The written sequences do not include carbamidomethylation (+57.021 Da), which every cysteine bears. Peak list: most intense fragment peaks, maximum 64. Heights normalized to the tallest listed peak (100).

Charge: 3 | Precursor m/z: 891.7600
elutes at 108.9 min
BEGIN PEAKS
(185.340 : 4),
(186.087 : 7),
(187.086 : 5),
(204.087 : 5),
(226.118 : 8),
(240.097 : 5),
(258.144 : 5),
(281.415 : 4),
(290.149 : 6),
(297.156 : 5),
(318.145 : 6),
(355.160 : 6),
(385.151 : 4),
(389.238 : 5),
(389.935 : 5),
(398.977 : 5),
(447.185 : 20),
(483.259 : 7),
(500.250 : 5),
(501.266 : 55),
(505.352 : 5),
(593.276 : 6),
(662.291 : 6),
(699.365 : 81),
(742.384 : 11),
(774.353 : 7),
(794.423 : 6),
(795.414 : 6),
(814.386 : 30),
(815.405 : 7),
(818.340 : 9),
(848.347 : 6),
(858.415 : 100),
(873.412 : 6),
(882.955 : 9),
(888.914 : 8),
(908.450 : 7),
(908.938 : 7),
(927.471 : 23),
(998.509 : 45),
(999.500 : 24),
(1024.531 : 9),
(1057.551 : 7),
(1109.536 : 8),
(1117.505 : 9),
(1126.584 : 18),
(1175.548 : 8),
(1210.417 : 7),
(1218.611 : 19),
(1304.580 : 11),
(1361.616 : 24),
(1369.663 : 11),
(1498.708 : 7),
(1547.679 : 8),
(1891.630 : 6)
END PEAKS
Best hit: M(ox)TRPDLQPGYEGWQALDPTPQEK - very likely, 90%
Modifications: oxidation on M1; Formula: C117H177N31O39S; Monoisotopic mass: 2672.2541 Da; Stretches of unproven order: M1-Q7, P8-Y10, P18-T19, P20-K23
What each peak is:
BEGIN PEAKS
(185.340 : 4) "unknown",
(186.087 : 7) "unknown",
(187.086 : 5) "unknown",
(204.087 : 5) "unknown",
(226.118 : 8) "int(QP)",
(240.097 : 5) "unknown",
(258.144 : 5) "y2-H2O",
(281.415 : 4) "unknown",
(290.149 : 6) "unknown",
(297.156 : 5) "unknown",
(318.145 : 6) "int(PGY)",
(355.160 : 6) "int(PQE)",
(385.151 : 4) "unknown",
(389.238 : 5) "unknown",
(389.935 : 5) "unknown",
(398.977 : 5) "unknown",
(447.185 : 20) "int(PGYE)",
(483.259 : 7) "y4-H2O",
(500.250 : 5) "unknown",
(501.266 : 55) "y4",
(505.352 : 5) "unknown",
(593.276 : 6) "unknown",
(662.291 : 6) "unknown",
(699.365 : 81) "y6",
(742.384 : 11) "unknown",
(774.353 : 7) "b13^2",
(794.423 : 6) "unknown",
(795.414 : 6) "unknown",
(814.386 : 30) "y7",
(815.405 : 7) "unknown",
(818.340 : 9) "unknown",
(848.347 : 6) "unknown",
(858.415 : 100) "b7",
(873.412 : 6) "unknown",
(882.955 : 9) "unknown",
(888.914 : 8) "unknown",
(908.450 : 7) "unknown",
(908.938 : 7) "unknown",
(927.471 : 23) "y8",
(998.509 : 45) "y9",
(999.500 : 24) "unknown",
(1024.531 : 9) "unknown",
(1057.551 : 7) "unknown",
(1109.536 : 8) "y10-NH3",
(1117.505 : 9) "unknown",
(1126.584 : 18) "y10",
(1175.548 : 8) "b10",
(1210.417 : 7) "unknown",
(1218.611 : 19) "unknown",
(1304.580 : 11) "b11",
(1361.616 : 24) "b12",
(1369.663 : 11) "y12",
(1498.708 : 7) "y13",
(1547.679 : 8) "b13",
(1891.630 : 6) "unknown"
END PEAKS

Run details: Organism: Homo sapiens. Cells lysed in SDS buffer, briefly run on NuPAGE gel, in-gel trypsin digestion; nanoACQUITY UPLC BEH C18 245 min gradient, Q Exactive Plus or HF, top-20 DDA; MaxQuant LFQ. The sample: material: cultured cells; medium: RPMI 1640 with 10% fetal calf serum. These are HCD spectra.